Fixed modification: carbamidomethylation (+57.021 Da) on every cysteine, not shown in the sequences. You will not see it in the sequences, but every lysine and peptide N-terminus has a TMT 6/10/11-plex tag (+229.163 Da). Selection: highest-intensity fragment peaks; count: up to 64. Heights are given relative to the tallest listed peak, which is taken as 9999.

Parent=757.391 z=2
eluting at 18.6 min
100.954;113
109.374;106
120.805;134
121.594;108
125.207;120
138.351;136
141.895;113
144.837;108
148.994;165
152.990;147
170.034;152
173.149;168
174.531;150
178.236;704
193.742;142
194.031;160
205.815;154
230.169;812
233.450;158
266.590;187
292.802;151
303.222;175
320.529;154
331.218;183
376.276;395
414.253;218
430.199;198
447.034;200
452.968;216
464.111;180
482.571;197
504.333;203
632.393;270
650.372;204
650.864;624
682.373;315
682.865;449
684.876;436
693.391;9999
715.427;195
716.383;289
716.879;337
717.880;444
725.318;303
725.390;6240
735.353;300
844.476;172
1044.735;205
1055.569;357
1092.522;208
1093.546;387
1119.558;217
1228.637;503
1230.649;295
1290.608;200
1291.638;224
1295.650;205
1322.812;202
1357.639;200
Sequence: TM[+15.9949]QEM[+15.9949]QQK
Conf.: good
Modifications: oxidation on M2 and oxidation on M5
Chemical formula: C56[13C]8H110N14[15N]2O21S2
Theoretical neutral mass: 1512.7682 Da
Share of listed intensity explained: 31%
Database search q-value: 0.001
Taxon: Felis catus
Fragment ions:
whole tag 230.169
a1 303.222
b1 331.218
y1 376.276
b2-64 414.253
y2 504.333
y3 632.393
y4-64 715.427
p-64^2 725.390
b4 735.353
y5-64 844.476
y7-64 1119.558

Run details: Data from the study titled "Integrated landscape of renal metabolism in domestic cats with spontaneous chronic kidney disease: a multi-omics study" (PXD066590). The sample is from Felis catus. Sample conditions: material: kidney cortex. Digestion: trypsin. Mass spectrometer: Orbitrap Fusion Lumos.